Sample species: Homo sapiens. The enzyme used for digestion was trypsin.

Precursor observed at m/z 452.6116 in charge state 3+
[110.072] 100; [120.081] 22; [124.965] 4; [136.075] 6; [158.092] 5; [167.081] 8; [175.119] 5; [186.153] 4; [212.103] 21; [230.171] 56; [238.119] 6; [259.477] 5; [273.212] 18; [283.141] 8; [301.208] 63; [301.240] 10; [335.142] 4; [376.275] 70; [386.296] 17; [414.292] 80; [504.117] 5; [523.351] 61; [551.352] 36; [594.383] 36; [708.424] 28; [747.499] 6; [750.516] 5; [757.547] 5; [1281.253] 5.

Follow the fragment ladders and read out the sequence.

Converting the precursor at m/z 452.6116 (3+) to neutral mass gives 1354.813 Da.

The y ions, taken from the C-terminus, build up from water plus a proton (19.018):
y1 376.275: +357.257 = K(+229.16)
y2 523.351: +147.076 = F
y3 594.383: +71.032 = A
y4 708.424: +114.041 = N
Last y -> MH+ (whole peptide): 647.40 = a gap that this step does not resolve

b series, read from the N-terminus, starting from a proton (1.007):
b1 301.208: +300.201 = A with the terminal +229.16
b2 414.292: +113.084 = L/I
b3 551.352: +137.060 = H

Given the precursor mass, the b ion at 551.352 and the y ion at 708.424 break bonds that are 97.05 apart: P

The matched sequence, (+229.16)-ALHPNAFK(+229.16), has a theoretical mass of 1354.813 Da. Caveat: nothing in these steps tells L from I.

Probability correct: 99%
Ion assignments: 110.07 is immonium H | 120.08 is immonium F | 212.10 is int. PN | 230.17 is cleaved tag | 273.21 is a1+ | 283.14 is int. PNA | 301.21 is b1+ | 376.28 is y1+ | 386.30 is a2+ | 414.29 is b2+ | 523.35 is y2+ | 551.35 is b3+ | 594.38 is y3+ | 708.42 is y4+